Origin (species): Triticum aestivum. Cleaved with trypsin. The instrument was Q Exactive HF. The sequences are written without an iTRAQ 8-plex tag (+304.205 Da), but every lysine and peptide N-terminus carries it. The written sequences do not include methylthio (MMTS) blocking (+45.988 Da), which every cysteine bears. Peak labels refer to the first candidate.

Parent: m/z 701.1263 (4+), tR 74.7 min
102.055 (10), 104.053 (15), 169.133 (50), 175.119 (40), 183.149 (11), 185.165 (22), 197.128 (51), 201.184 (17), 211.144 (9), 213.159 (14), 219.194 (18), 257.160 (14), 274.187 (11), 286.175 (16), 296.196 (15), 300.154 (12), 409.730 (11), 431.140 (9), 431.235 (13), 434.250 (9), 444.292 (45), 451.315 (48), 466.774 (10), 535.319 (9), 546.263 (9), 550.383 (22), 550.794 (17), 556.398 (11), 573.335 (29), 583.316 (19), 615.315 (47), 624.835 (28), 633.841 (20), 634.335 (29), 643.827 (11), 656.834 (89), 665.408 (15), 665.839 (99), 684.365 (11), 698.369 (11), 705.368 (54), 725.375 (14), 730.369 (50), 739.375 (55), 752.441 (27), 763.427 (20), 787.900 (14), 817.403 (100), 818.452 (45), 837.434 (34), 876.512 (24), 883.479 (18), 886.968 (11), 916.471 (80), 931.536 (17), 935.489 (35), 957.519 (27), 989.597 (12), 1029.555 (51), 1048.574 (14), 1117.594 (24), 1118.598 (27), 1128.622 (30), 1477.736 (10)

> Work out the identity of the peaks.
102.055 [imm. E]; 104.053 [imm. M]; 169.133 [internal-PV-CO]; 175.119 [y1]; 185.165 [internal-VL-CO]; 197.128 [internal-PV]; 213.159 [internal-VL]; 257.160 [y2-NH3]; 274.187 [y2]; 296.196 [internal-PVV]; 300.154 [internal-EGI]; 431.140 [internal-DEEG]; 444.292 [y4]; 550.794 [b6++]; 573.335 [y5]; 615.315 [b7++]; 656.834 [b8-H2O++]; 665.839 [b8++]; 684.365 [y6-H2O]; 730.369 [b9-H2O++]; 739.375 [b9++]; 787.900 [b10++]; 817.403 [y7]; 837.434 [b11++]; 886.968 [b12++]; 916.471 [y8]; 1029.555 [y9]; 1128.622 [y10]; 1477.736 [b9]

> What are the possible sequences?
RM[Oxidation]PTFFETFPVVLVDEEGIVR
How sure: 99%
Probably co-isolated: EAEAIIEGVMSDVK, 3+, precursor 700.39. Ions: 451.315 [y1]; 550.383 [y2]; 634.335 [b3]; 665.408 [y3]; 705.368 [b4]; 752.441 [y4]; 818.452 [b5]; 883.479 [y5]; 931.536 [b6]; 1117.594 [b8]